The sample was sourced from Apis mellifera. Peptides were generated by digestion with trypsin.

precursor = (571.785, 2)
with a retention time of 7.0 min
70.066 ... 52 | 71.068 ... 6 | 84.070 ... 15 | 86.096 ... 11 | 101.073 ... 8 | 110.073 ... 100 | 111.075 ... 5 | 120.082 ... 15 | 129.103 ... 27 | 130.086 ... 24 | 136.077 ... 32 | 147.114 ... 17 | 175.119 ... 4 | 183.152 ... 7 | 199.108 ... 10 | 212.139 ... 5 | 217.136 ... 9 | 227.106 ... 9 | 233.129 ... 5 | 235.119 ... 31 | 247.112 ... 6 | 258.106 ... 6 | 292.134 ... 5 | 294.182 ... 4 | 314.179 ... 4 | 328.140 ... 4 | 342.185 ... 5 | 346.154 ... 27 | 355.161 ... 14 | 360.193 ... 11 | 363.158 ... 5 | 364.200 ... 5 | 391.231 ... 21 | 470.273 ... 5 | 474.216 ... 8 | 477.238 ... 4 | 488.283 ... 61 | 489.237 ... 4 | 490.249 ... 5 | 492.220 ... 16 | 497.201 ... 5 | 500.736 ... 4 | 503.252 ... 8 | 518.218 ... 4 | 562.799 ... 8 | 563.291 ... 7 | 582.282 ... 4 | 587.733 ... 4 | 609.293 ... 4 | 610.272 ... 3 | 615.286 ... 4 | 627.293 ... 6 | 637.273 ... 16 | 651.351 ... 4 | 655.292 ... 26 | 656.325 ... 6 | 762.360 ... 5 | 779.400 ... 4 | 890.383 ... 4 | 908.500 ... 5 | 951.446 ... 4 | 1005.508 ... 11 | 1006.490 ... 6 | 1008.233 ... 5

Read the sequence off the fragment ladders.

From precursor m/z 571.785 and charge 2+, the neutral mass comes to 1141.555 Da.

y ladder (C-terminus first), start = water + proton (19.018):
y1 147.114: +128.096 = K
y2 294.182: +147.068 = F
y3 391.231: +97.049 = P
y4 488.283: +97.052 = P
y5 651.351: +163.068 = Y
y6 779.400: +128.049 = Q
y8 1005.508: +226.108 = perhaps E + P (order unknown)
MH+ minus the last y ion: 137.05 = H

The b ladder begins at 1.007 (a proton) and is read from the N-terminus:
b2 235.119: +234.112 = perhaps A + Y, or F + S, or H + P (order unknown)
b4 492.220: +257.101 = perhaps A + W, or E + Q (order unknown)
b5 655.292: +163.072 = Y

From b 235.119, y 1005.508 and the neutral mass: 97.06 = P
From b 235.119, y 779.400 and the neutral mass: 129.05 = E

The peptide HPEQYPPFK is the match, with a theoretical mass of 1141.556 Da.

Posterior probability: 99%
Assignments: [(147.114, "y(1)"), (294.182, "y(2)"), (391.231, "y(3)"), (488.283, "y(4)"), (651.351, "y(5)"), (779.400, "y(6)"), (1005.508, "y(8)"), (503.252, "y(8)++"), (235.119, "b(2)"), (492.220, "b(4)"), (655.292, "b(5)"), (328.140, "b(5)++"), (129.103, "y(1)-H2O"), (130.086, "y(1)-NH3"), (470.273, "y(4)-H2O"), (762.360, "y(6)-NH3"), (346.154, "b(3)-H2O"), (474.216, "b(4)-H2O"), (637.273, "b(5)-H2O"), (627.293, "a(5)"), (562.799, "prec-H2O++"), (563.291, "prec-NH3++"), (199.108, "internal PE-CO"), (227.106, "internal PE"), (258.106, "internal EQ"), (292.134, "internal QY"), (342.185, "internal PPF"), (355.161, "internal PEQ"), (518.218, "internal PEQY"), (615.286, "internal PEQYP"), (70.066, "immonium P"), (101.073, "immonium Q"), (110.073, "immonium H"), (120.082, "immonium F"), (136.077, "immonium Y"), (71.068, "immonium P M+1"), (111.075, "immonium H M+1")]